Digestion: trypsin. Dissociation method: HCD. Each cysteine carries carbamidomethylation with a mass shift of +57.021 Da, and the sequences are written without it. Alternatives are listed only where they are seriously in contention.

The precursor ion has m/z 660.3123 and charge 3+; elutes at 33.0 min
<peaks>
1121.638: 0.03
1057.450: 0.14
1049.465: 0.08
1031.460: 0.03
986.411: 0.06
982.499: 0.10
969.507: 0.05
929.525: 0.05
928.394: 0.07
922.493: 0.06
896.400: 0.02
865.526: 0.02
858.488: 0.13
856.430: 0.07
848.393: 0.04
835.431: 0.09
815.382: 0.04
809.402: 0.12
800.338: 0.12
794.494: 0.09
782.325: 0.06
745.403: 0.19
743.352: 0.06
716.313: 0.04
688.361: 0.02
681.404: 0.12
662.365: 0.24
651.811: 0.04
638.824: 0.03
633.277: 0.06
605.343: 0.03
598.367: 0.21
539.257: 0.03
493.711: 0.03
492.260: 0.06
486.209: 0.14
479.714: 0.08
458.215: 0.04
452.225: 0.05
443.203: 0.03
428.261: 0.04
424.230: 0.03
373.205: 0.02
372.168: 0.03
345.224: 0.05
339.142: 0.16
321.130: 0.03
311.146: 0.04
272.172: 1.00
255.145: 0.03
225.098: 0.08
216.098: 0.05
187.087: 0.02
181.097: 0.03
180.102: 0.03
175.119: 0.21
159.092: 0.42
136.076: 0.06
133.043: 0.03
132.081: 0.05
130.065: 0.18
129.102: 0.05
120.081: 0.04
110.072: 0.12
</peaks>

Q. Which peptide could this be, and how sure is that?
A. SQVHSTCWALM[Oxidation]GLM[Oxidation]AVR (prob. 99%)

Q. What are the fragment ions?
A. imm. W (159.092); y6 (662.365); y6-CH4SO (598.367); y1 (175.119); y7-CH4SO (745.403); b9 (1057.450); y8-CH4SO (858.488); imm. H (110.072); b7 (800.338); y7 (809.402); b8 (986.411); y4 (492.260); b7-H2O (782.325); y8 (922.493); b4 (452.225); b2 (216.098); y3 (345.224); y9-CH4SO (929.525); y4-CH4SO (428.261); y5 (605.343); imm. C(cam) (133.043); b8++ (493.711); a4 (424.230); b5 (539.257)

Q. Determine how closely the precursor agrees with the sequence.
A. The expected m/z is 660.3147, making the error -3.7 ppm.

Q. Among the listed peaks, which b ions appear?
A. b2, b4, b5, b7, b8 and b9.